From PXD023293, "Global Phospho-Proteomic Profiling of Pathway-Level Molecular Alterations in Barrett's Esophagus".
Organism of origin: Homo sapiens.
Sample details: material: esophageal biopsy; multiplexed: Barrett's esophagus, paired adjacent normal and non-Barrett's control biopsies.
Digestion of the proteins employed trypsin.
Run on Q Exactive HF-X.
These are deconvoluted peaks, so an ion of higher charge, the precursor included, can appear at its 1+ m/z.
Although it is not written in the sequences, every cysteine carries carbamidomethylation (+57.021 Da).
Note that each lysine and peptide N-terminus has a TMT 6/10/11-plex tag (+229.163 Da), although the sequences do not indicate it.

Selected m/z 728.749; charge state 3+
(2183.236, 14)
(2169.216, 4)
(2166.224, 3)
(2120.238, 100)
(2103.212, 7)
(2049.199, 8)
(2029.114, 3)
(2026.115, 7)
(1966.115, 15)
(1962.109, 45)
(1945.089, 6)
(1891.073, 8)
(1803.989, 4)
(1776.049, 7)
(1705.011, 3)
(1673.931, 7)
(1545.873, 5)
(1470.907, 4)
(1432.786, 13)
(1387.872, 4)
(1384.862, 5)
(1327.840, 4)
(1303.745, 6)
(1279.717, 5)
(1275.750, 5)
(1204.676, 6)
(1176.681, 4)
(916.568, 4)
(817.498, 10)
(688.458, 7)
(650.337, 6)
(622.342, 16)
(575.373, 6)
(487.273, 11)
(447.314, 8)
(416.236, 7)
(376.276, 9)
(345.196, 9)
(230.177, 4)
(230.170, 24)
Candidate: DAAYM[Oxidation]NKVELQAK
Certainty: very high, 99%
Next best: -
Modifications: oxidation on M5
Theoretical neutral mass: 2183.2229 Da
Explained intensity: 41%
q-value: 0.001
Precursor neutral mass: 2183.225 Da
Labelled peaks:
376.28  y1
447.31  y2
575.37  y3
688.46  y4
817.50  y5
916.57  y6
1387.87  y8
345.20  b1
416.24  b2
487.27  b3
650.34  b4
1470.91  y9-64
1705.01  y11-64
1776.05  y12-64
1204.68  b7-64
1303.75  b8-64
1432.79  b9-64
1545.87  b10-64
1673.93  b11-64
622.34  a4
230.17  cleaved tag